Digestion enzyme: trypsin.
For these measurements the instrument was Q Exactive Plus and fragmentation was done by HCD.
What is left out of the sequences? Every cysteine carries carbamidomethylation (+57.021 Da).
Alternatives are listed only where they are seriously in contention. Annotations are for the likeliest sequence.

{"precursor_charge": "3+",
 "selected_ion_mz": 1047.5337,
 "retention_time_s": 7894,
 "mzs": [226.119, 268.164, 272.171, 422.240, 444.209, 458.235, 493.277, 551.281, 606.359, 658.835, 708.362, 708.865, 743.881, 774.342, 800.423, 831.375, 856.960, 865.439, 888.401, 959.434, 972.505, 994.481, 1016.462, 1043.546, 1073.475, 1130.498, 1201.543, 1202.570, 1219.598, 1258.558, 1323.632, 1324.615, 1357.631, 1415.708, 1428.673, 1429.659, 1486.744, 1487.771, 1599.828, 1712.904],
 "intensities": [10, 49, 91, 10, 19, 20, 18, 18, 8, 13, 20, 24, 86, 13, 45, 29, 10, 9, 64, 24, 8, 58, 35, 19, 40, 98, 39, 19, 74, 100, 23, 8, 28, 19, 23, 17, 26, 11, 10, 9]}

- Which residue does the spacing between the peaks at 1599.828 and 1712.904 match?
  The difference is 113.076, which corresponds to leucine or isoleucine (L/I), residue mass 113.084.

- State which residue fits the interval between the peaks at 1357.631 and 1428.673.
  The gap equals 71.042 and corresponds to alanine (A), which has a residue mass of 71.037.

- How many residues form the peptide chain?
  35 residues long.

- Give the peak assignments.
  272.171 y2 +PR; 458.235 y4 +GE; 774.342 y8; 831.375 y9 +G; 888.401 y10 +G; 959.434 y11 +A; 1016.462 y12 +G; 1073.475 y13 +G; 1130.498 y14 +G; 1201.543 y15 +A; 1258.558 y16 +G; 1357.631 y17 +V; 1428.673 y18 +A; 444.209 b4; 865.439 b9; 994.481 b10 +E; 1219.598 b12 +PQ; 658.835 b13^2 +P; 1415.708 b14 +V; 708.362 b14^2; 1486.744 b15 +A; 743.881 b15^2; 1599.828 b16 +L; 800.423 b16^2; 1712.904 b17 +L; 856.960 b17^2; 1202.570 b12-17; 226.119 PQ internal; 268.164 PGL internal; 422.240 PQPV internal; 493.277 PQPVA internal; 551.281 PGPGLE internal; 606.359 PQPVAL internal; 708.865 b14^2 isotope

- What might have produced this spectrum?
  [Acetyl]-ASDKPGPGLEPQPVALLAVGAGGGAGGGGAMGEPR
Posterior probability: 99%